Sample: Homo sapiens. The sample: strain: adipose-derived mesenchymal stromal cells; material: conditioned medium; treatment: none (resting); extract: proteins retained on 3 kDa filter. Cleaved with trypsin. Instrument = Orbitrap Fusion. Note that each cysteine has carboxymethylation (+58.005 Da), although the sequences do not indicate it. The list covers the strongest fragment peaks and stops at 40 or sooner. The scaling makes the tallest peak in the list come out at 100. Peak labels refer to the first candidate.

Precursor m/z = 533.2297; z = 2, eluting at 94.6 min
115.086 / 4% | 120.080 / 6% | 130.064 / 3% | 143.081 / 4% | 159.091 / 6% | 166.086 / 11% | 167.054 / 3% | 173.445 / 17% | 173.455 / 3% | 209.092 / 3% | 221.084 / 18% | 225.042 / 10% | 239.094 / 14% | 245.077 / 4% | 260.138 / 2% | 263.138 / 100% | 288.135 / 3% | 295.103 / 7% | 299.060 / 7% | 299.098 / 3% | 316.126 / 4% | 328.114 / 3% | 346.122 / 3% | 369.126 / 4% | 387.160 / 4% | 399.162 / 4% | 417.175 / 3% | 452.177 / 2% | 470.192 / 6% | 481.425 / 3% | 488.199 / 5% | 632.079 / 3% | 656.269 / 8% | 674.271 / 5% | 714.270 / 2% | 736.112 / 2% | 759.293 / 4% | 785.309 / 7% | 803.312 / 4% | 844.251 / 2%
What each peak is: 263.138 = y(2) | 166.086 = y(1) | 656.269 = b(6)-H2O | 785.309 = b(7)-H2O | 470.192 = b(5)-H2O | 120.080 = immonium F | 159.091 = immonium W | 674.271 = b(6) | 488.199 = b(5) | 143.081 = b(2) | 399.162 = internal ETW-H2O | 115.086 = a(2) | 803.312 = b(7) | 245.077 = internal DE | 316.126 = internal WE | 417.175 = internal ETW | 346.122 = internal DET | 288.135 = internal TW | 328.114 = internal DET-H2O | 260.138 = internal TW-CO
Interpretation: AADETWEPF, 0.99
Mods: none
Matched intensity: 63%
Backbone bonds with an ion: 5 of 8
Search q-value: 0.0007
Measured neutral mass: 1064.445 Da
Residues the ladder does not order: D3-T5